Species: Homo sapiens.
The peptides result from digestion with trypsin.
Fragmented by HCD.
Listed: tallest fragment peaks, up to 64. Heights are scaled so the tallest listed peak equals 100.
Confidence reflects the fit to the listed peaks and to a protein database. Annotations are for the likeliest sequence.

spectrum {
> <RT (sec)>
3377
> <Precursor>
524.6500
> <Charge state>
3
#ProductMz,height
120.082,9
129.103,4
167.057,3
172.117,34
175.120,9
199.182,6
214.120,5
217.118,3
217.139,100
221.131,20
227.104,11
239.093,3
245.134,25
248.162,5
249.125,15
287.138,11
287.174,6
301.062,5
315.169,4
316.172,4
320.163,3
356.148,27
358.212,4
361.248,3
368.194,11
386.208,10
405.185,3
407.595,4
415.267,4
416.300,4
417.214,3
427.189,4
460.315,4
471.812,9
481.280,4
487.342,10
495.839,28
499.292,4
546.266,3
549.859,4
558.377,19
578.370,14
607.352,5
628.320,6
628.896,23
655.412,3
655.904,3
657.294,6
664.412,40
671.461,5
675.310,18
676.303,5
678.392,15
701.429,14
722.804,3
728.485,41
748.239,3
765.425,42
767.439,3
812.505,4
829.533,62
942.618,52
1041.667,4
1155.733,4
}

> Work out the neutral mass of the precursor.
1570.928 Da. Working: subtract the proton mass 1.00728 from the m/z, then multiply by 3.

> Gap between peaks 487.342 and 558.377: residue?
The residue mass of alanine (A) is 71.037, which matches the gap of 71.035.

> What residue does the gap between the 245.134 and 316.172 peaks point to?
The two peaks differ by 71.038; this matches alanine (A), residue mass 71.037.

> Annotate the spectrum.
175.120  y1 +R
416.300  y3 +LK
487.342  y4 +A
558.377  y5 +A
671.461  y6 +L
728.485  y7 +G
829.533  y8 +T
415.267  y8++
942.618  y9 +I
471.812  y9++
549.859  y11++ +GV
1155.733  y12 +G
578.370  y12++
628.896  y13++ +T
664.412  y14++ +A
245.134  b2 +MI
316.172  b3 +A
812.505  y8-NH3
655.412  y14-H2O++
655.904  y14-NH3++
217.139  a2
214.120  internal-GGV
287.138  internal-ATGG
315.169  internal-TGGV

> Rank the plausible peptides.
MIATGGVITGLAALKR
Confidence in the match: secure, 99%

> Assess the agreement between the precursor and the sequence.
theoretical_mz=524.6482; error=+3.4 ppm.

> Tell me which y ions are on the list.
y1, y3, y4, y5, y6, y7, y8, y9, y11, y12, y13 and y14.

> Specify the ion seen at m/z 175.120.
At m/z 175.120: y1, corresponding to the last residue (R), charge 1+.

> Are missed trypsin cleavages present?
The chain stayed uncut after K15, which makes 1.